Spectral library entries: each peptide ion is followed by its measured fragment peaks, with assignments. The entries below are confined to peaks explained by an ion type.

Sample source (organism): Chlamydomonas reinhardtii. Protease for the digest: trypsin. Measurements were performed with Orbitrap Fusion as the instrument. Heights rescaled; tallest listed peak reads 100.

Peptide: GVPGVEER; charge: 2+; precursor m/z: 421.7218
127.087 2 internal PG-CO
129.102 25 a(2)
155.082 10 internal PG
157.097 3 b(2)
175.119 10 y(1)
254.150 3 b(3)
304.161 12 y(2)
343.677 100 y(6)²⁺
383.192 3 internal PGVE
433.204 10 y(3)
532.272 15 y(4)
572.266 1 y(5)-NH3
589.294 66 y(5)
669.321 3 y(6)-NH3
686.347 34 y(6)
Confidence: 99%

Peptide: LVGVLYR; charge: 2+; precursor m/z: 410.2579
136.076 7 immonium Y
175.119 4 y(1)
185.165 53 a(2)
213.159 10 b(2)
270.181 8 b(3)
277.155 4 internal LY
321.155 6 y(2)-NH3
338.182 6 y(2)
434.240 4 y(3)-NH3
451.266 9 y(3)
607.356 100 y(5)
706.425 11 y(6)
Confidence: 99%